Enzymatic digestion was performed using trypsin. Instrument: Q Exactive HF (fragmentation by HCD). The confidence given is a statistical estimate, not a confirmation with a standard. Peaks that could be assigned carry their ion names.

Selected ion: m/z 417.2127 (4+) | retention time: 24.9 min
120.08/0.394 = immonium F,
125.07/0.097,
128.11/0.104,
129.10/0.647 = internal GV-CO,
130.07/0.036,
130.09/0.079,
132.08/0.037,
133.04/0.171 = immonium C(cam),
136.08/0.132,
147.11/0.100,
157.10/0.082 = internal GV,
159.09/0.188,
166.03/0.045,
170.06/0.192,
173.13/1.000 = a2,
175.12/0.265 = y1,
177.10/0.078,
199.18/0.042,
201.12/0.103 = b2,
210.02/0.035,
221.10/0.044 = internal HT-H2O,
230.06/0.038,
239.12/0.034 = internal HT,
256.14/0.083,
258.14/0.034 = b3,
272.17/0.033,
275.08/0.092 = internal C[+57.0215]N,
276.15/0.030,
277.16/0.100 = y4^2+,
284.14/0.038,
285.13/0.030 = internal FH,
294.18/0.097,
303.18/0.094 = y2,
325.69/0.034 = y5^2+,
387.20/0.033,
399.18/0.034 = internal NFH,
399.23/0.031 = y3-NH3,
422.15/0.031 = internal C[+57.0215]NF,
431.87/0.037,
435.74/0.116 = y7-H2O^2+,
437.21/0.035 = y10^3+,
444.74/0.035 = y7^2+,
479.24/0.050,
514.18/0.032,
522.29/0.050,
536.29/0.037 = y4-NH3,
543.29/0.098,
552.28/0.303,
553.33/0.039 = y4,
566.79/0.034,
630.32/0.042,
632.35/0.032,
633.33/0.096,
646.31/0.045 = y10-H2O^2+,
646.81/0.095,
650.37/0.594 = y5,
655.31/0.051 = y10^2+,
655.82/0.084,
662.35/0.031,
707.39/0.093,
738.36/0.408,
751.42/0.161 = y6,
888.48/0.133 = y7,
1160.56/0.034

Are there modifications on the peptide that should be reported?
Yes, record carbamidomethylation on C5.

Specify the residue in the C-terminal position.
Arginine, written R.

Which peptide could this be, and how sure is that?
SIGVC[+57.0215]NFHTPHLQR (confidence 99%)